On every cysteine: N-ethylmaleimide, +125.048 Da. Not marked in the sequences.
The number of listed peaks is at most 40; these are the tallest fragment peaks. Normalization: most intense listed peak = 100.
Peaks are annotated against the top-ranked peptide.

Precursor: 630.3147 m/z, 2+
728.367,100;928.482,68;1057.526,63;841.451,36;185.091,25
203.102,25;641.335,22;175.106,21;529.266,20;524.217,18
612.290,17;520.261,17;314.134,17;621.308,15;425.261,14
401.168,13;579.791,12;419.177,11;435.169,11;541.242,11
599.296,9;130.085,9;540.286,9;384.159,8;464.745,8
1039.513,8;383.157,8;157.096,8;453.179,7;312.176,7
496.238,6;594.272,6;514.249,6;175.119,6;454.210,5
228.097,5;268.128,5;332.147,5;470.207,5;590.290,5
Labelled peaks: 175.119 -> y1; 312.176 -> y2; 425.261 -> y3; 540.286 -> y4; 641.335 -> y5; 728.367 -> y6; 841.451 -> y7; 928.482 -> y8; 464.745 -> y8^2; 1057.526 -> y9; 529.266 -> y9^2; 579.791 -> y10^2; 203.102 -> b2; 332.147 -> b3; 419.177 -> b4; 1039.513 -> y9-H2O; 520.261 -> y9-H2O^2; 185.091 -> b2-H2O; 314.134 -> b3-H2O; 401.168 -> b4-H2O; 514.249 -> b5-H2O; 175.106 -> a2; 621.308 -> precursor-H2O^2
Interpretation: TTESLSTDLHR 99%
Chemical formula: C51H86N16O21; Explained intensity: 79%; Backbone bonds with an ion: 10 of 10; Residues whose order the peaks leave open: none

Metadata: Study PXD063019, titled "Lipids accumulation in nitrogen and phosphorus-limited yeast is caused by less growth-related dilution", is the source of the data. Species in the dataset: Yarrowia lipolytica and Rhodotorula toruloides. Sample conditions: strain: IFO0880; material: cells; method: label-free data-dependent acquisition, Orbitrap Fusion Lumos. Protease used: trypsin. Frag. method: HCD.